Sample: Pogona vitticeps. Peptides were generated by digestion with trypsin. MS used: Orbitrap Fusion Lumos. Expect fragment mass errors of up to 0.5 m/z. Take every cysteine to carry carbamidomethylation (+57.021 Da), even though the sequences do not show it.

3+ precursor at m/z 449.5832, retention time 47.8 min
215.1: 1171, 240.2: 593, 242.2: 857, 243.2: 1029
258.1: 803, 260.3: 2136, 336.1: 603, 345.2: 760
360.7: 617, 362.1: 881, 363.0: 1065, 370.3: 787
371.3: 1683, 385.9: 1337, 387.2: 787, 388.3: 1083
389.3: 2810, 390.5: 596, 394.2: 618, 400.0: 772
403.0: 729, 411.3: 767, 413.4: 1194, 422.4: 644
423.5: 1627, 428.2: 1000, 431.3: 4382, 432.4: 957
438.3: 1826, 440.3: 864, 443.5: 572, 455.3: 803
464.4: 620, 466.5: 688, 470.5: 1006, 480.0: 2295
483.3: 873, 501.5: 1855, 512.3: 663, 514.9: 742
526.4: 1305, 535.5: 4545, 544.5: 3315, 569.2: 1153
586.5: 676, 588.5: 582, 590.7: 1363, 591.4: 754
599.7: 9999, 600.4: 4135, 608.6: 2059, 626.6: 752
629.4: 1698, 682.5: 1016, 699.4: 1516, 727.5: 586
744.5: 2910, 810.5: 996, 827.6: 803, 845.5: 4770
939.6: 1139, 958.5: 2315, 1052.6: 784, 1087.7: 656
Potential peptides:
#1 MQELTDKLQLK 99%
Mods: none; Formula: C58H103N15O19S; Monoisotopic mass: 1345.7275 Da; Bond coverage: 8 of 10; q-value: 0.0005; From protein: Myosin-15 isoform X1 (MYH15, A0ABM5FX89); Protein's organism: Pogona vitticeps
What each peak is: 260.3 y2 | 388.3 y3 | 501.5 y4 | 629.4 y5 | 744.5 y6 | 845.5 y7 | 423.5 y7 2+ | 958.5 y8 | 480.0 y8 2+ | 608.6 y10 2+ | 389.3 b3 | 370.3 y3-H2O | 727.5 y6-NH3 | 599.7 y10-H2O 2+ | 242.2 b2-H2O or y2-H2O | 371.3 y3-NH3 or b3-H2O | 535.5 b9-H2O 2+ or y9-H2O 2+ | 544.5 y9 2+ or b9 2+ | 390.5 b3 isotope